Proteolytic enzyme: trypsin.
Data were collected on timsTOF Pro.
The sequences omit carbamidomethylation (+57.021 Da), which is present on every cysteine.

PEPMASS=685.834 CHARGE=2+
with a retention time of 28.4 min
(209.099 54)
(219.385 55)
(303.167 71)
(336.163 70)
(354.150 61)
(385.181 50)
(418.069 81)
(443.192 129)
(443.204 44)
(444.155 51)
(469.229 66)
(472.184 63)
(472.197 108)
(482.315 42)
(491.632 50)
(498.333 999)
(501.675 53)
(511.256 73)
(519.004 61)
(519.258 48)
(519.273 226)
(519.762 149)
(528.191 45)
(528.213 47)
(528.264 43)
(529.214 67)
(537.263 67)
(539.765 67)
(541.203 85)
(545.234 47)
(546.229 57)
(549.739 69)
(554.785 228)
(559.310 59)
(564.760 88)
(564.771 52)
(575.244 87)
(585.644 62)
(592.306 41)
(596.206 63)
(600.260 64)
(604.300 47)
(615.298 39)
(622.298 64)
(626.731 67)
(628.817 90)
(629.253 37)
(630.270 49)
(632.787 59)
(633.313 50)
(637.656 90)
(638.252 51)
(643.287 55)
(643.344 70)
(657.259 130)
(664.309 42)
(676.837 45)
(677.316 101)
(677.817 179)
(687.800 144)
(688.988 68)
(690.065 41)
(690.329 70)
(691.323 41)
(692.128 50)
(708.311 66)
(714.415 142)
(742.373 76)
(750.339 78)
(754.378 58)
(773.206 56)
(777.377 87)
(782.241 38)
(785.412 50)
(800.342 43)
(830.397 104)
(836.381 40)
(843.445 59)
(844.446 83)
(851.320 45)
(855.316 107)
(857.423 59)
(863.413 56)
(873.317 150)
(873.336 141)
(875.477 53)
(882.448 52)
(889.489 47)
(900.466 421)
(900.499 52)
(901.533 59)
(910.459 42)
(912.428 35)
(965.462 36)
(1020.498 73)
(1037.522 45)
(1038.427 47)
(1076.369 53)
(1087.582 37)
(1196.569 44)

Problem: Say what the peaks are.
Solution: 498.333: y4+ | 714.415: y6+ | 843.445: y7+ | 900.466: y8+ | 1037.522: y9+ | 519.273: y9++ | 554.785: y10++ | 528.213: b5+ | 657.259: b6+ | 873.336: b8+ | 1196.569: b11+ | 882.448: y8-H2O+ | 1020.498: y9-NH3+ | 855.316: b8-H2O+ | 676.837: precursor-H2O++ | 677.316: precursor-NH3++

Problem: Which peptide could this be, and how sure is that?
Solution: {"DFAHGETDPLIR": 0.99}

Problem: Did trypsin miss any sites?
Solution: None present.

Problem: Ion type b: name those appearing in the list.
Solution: b5, b6, b8 and b11.